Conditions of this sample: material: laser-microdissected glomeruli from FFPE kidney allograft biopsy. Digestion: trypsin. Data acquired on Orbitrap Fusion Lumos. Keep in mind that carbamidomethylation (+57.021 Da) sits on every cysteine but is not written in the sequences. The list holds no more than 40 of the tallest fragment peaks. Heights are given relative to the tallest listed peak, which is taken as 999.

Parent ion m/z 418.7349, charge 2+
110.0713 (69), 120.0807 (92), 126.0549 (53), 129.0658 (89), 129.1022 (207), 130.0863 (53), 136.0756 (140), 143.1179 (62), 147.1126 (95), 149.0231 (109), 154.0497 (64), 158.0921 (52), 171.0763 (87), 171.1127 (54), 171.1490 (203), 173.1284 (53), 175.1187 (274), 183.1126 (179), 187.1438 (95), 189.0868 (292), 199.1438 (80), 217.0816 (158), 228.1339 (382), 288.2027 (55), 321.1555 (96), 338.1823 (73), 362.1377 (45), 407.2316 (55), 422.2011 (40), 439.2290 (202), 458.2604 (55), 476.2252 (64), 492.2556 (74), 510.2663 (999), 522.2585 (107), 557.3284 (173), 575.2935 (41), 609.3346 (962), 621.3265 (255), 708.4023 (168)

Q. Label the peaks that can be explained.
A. 510.2663 = y4; 609.3346 = y5; 228.1339 = b3; 175.1187 = y1; 171.1490 = int VV-CO; 439.2290 = y3; 708.4023 = y6; 136.0756 = immonium Y; 321.1555 = y2-NH3; 129.0658 = b2; 199.1438 = int VV; 492.2556 = y4-H2O; 338.1823 = y2; 143.1179 = int AV-CO; 171.1127 = int AV; 158.0921 = y1-NH3; 422.2011 = y3-NH3

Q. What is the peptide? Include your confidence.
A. GAVVATYR
How sure: near certain
Other contenders: none

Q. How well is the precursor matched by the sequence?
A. By calculation the m/z is 418.7349, which means an error of +0.1 ppm.